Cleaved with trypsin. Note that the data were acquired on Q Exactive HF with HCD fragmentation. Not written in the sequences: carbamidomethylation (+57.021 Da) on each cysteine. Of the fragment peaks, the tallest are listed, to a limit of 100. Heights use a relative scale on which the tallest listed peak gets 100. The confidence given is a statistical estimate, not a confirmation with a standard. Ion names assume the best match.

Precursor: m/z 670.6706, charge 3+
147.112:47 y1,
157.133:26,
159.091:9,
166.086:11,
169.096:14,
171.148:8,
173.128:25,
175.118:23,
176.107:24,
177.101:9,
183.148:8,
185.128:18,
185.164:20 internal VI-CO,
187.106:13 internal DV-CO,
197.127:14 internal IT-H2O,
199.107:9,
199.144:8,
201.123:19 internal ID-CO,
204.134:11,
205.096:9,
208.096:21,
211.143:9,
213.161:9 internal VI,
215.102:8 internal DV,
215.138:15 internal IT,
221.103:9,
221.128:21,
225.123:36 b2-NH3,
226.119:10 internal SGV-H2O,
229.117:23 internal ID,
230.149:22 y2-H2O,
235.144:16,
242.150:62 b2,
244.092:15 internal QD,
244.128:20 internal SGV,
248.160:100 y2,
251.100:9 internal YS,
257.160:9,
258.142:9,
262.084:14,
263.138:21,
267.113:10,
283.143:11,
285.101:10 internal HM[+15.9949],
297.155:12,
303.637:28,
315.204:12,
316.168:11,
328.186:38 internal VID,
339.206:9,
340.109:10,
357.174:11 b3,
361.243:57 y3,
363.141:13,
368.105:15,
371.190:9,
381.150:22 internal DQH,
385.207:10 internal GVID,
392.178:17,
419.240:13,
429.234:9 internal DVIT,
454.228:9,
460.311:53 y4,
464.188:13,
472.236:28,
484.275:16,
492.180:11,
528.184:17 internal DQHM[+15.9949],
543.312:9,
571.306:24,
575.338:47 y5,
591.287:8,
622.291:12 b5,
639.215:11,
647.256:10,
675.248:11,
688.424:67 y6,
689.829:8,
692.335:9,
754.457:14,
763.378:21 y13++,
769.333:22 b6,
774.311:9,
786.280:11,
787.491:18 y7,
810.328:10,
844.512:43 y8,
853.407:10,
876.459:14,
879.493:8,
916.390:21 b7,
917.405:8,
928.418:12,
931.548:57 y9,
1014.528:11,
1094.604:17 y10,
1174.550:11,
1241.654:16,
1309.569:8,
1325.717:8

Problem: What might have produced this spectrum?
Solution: LQDQHM[+15.9949]FYSGVIDVITK
Certainty: 0.99
Other possibilities: n/a

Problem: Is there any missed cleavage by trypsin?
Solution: None present.

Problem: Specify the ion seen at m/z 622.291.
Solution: m/z 622.291 is assigned as b5, that is, the first 5 residues (LQDQH), charge 1+.